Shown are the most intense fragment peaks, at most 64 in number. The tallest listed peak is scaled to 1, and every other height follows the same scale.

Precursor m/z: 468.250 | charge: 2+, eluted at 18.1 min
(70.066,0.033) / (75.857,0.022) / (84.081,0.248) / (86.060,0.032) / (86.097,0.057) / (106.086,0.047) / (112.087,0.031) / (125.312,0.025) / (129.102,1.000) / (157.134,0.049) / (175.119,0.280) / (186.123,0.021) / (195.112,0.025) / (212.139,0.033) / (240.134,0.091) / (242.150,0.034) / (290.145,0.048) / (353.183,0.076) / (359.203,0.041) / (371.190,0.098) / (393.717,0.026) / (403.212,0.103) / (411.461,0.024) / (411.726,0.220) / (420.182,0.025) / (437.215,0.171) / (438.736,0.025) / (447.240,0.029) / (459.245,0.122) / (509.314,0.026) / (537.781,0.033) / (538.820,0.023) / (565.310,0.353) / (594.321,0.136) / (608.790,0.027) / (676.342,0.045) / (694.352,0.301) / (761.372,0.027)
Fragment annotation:
mz,ion
84.081,imm(K-NH3)
86.060,a1
112.087,imm(R-NH3)
175.119,y1
242.150,b2
290.145,y2
353.183,b3-H2O
371.190,b3
403.212,y6-NH3++
411.726,y6++
420.182,y3-NH3
437.215,y3
459.245,precursor-H2O++
565.310,y4
676.342,y5-H2O
694.352,y5
761.372,b6
Call: [Acetyl]-AKEKFDR
P(correct): 99%
Mods: acetylation on the N-terminus
Calculated monoisotopic mass: 934.4872 Da
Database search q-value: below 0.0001
Source protein: Elongation factor Tu (tuf, A0ABN3ZL50)
Residues: 2-8
Organism: Bacillus atrophaeus
Precursor neutral mass: 934.485 Da

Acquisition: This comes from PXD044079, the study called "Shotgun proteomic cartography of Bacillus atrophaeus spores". Sampled organism(s): Bacillus atrophaeus ATCC 9372. Experimental condition: strain: ATCC 9372; material: spores; extract: SDS-PAGE single band, trypsin digest. The digest was prepared with trypsin. The instrument used was Q Exactive HF.